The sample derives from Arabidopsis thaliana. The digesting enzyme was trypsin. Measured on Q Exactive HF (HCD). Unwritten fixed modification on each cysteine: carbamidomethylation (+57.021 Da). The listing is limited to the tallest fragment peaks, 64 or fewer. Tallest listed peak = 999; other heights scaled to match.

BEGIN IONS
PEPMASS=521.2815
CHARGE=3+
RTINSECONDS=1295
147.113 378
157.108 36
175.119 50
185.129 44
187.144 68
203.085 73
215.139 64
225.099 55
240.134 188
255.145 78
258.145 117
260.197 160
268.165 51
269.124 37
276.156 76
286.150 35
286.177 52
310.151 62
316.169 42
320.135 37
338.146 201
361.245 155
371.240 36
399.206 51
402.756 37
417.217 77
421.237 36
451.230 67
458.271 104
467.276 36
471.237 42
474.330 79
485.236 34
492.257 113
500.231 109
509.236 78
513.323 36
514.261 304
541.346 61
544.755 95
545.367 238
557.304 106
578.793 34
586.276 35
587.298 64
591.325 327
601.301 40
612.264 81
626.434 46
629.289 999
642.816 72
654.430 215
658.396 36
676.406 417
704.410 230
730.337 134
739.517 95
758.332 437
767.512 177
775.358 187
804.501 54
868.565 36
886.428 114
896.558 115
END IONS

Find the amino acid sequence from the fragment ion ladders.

The neutral mass calculated from the precursor m/z 521.2815 and charge 3+ is 1560.823 Da.

y series from the C-terminal end, starting value H2O + H+ (19.018):
y1 147.113: +128.095 = K
y2 260.197: +113.084 = L/I
y3 361.245: +101.048 = T
y4 474.330: +113.085 = L/I
y5 545.367: +71.037 = A
y6 676.406: +131.039 = M
y7 804.501: +128.095 = K
Gap from the last y ion to MH+: 757.33 = an unresolved gap

b fragments, read from the N-terminus, starting with one proton (1.007):
b2 286.150: +285.143 = a gap that fits E + R, or V + W (order open)
b4 514.261: +228.111 = a gap that fits D + L/I, or E + V, or M + P (order open)
b5 629.289: +115.028 = D
b6 758.332: +129.043 = E
b7 886.428: +128.096 = K

That gives [285.143][228.111]DEKMALTLK; these steps do not settle the rest. Leu and Ile weigh the same, so both are written L.

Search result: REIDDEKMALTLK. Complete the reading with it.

285.143 = RE (calculated 285.144)
228.111 = ID (calculated 228.111)
Total: 1560.818 Da calculated, 1560.823 Da from the precursor.

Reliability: very strong
Explained peaks:
m/z 147.113: y1
m/z 185.129: internal AL
m/z 187.144: internal LT-CO
m/z 203.085: internal MA
m/z 215.139: internal LT
m/z 240.134: internal EK-H2O
m/z 258.145: internal EK
m/z 260.197: y2
m/z 268.165: internal ALT-H2O
m/z 269.124: b2-NH3
m/z 286.150: b2
m/z 286.177: internal ALT
m/z 316.169: internal MAL
m/z 361.245: y3
m/z 371.240: a3
m/z 402.756: y7++
m/z 417.217: internal MALT
m/z 458.271: y8-H2O++
m/z 467.276: y8++
m/z 474.330: y4
m/z 500.231: b8-H2O++
m/z 509.236: b8++
m/z 514.261: b4
m/z 544.755: b9++
m/z 545.367: y5
m/z 601.301: b10++
m/z 612.264: b5-NH3
m/z 629.289: b5
m/z 642.816: b11-H2O++
m/z 658.396: y6-H2O
m/z 676.406: y6
m/z 730.337: a6
m/z 758.332: b6
m/z 804.501: y7
m/z 886.428: b7